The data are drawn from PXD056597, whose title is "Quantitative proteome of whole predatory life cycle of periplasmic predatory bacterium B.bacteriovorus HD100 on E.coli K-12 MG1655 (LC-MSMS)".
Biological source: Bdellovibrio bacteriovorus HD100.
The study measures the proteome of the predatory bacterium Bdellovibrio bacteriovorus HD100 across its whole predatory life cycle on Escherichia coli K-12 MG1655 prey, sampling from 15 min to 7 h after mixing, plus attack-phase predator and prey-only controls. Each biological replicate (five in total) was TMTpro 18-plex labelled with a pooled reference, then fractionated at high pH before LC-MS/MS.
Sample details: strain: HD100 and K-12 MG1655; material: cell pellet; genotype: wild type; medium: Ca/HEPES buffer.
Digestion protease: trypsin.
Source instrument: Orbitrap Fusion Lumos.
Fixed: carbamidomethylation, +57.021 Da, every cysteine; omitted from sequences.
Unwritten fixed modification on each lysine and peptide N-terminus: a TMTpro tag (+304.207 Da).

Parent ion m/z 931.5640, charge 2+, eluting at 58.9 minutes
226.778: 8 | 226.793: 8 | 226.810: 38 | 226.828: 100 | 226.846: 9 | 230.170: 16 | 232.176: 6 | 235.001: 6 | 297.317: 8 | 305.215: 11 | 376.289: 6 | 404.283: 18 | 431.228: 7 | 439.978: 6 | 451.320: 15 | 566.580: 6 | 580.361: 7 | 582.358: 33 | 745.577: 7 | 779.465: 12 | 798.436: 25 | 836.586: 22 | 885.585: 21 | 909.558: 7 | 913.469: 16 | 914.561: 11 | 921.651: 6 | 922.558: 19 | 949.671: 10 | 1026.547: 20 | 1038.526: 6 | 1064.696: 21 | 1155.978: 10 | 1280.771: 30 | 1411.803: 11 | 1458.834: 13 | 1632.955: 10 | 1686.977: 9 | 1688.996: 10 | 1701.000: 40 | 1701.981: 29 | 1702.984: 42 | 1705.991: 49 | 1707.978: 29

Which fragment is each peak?
451.320,y1 +K
582.358,y2 +M
798.436,y4 +TD
913.469,y5 +D
1026.547,y6 +L
404.283,b1 +V
836.586,b2 +K
949.671,b3 +L
1064.696,b4 +D
1280.771,b6 +TD
1411.803,b7 +M
376.289,a1
922.558,precursor-H2O++
305.215,tag ion

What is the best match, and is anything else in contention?
VKLDTDMK (very high)

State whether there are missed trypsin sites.
Yes: after K2 (1 in all).

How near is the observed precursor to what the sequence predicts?
The error is -1.6 ppm relative to the theoretical m/z of 931.5655.